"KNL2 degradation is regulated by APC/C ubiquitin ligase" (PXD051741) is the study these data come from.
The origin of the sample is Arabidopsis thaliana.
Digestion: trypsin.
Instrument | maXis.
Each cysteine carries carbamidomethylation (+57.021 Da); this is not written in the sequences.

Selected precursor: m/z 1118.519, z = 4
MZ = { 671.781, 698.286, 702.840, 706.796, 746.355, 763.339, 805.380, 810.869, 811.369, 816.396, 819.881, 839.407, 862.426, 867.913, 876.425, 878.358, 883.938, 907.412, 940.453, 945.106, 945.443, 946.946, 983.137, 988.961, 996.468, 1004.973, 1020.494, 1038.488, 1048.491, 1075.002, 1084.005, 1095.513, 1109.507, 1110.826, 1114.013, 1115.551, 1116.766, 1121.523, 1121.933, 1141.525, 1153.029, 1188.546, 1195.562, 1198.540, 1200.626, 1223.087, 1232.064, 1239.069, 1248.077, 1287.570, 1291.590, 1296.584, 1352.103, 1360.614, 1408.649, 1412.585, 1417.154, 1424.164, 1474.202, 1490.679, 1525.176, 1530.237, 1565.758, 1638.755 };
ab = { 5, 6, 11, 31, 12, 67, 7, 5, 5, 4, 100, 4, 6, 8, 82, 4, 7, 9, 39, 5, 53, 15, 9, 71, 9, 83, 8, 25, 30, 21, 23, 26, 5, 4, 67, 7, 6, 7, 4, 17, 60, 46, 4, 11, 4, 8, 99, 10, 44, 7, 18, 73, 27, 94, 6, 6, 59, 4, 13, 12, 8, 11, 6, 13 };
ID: NPDDHDALYNWALILQESADNVSPDSVSPSKDDLLEEACK, probability 70% or PNDDHDALYNWALILQESADNVSPDSVSPSKDDLLEEACK, probability 20%
The order of two neighbouring residues is in doubt.
Ions assigned (first sequence): 862.426 y7, 702.840 y12^2+, 746.355 y13^2+, 839.407 y15^2+, 945.443 y17^2+, 988.961 y18^2+, 1038.488 y19^2+, 1095.513 y20^2+, 1153.029 y21^2+, 1188.546 y22^2+, 1232.064 y23^2+, 1296.584 y24^2+, 1360.614 y25^2+, 907.412 y25^3+, 1417.154 y26^2+, 945.106 y26^3+, 1530.237 y28^2+, 1020.494 y28^3+, 1565.758 y29^2+, 878.358 b8, 1412.585 b12, 706.796 b12^2+, 763.339 b13^2+, 1638.755 b14, 819.881 b14^2+, 876.425 b15^2+, 940.453 b16^2+, 1004.973 b17^2+, 1048.491 b18^2+, 1084.005 b19^2+, 1141.525 b20^2+, 1198.540 b21^2+, 1248.077 b22^2+, 1291.590 b23^2+, 1490.679 b27^2+, 1287.570 y24-18^2+, 1352.103 y25-17^2+, 1408.649 y26-17^2+, 698.286 b12-17^2+, 810.869 b14-18^2+, 811.369 b14-17^2+, 867.913 b15-17^2+, 996.468 b17-17^2+, 1075.002 b19-18^2+, 1239.069 b22-18^2+, 1114.013 prec-18^4+